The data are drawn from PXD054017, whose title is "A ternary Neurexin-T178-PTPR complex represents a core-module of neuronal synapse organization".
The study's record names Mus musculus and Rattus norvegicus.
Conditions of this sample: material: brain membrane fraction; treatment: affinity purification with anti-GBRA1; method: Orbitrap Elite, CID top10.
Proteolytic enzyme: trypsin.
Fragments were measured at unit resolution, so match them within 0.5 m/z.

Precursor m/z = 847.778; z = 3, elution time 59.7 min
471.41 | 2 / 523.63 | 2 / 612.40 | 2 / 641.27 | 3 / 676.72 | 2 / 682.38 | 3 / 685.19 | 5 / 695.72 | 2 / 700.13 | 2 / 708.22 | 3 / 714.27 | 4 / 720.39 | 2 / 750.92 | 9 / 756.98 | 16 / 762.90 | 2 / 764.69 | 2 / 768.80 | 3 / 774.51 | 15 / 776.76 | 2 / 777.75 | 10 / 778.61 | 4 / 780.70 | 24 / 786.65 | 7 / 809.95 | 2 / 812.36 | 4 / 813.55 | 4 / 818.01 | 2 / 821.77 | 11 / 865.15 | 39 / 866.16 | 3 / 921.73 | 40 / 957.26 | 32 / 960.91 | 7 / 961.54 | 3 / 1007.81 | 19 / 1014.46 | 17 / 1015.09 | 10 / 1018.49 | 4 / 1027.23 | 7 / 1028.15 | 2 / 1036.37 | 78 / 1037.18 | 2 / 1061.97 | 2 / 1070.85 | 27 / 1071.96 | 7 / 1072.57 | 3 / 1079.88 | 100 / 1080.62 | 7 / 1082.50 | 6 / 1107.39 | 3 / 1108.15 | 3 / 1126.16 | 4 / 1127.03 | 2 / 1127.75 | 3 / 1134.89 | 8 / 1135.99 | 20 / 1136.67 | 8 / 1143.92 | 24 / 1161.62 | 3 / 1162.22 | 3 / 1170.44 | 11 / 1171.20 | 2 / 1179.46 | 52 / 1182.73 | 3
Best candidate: AIAQSGTAISSWSVNYQPLKYTR
How sure: 0.99
Lower-ranked matches: none close
Share of listed intensity explained: 60%
Bond coverage: 10 of 22
Measured neutral mass: 2540.312 Da
Residues whose order the peaks leave open: A1-I2, S11-V14, N15-R23
Peak annotations:
1079.88	y19²⁺
1036.37	y18²⁺
1179.46	y21²⁺
921.73	y15²⁺
865.15	y14²⁺
957.26	y16²⁺
1143.92	y20²⁺
1007.81	y17²⁺
821.77	y13²⁺
1170.44	y21-H2O²⁺ or y21-NH3²⁺
777.75	y12²⁺ or y6
813.55	b9
682.38	b8-H2O
1182.73	y9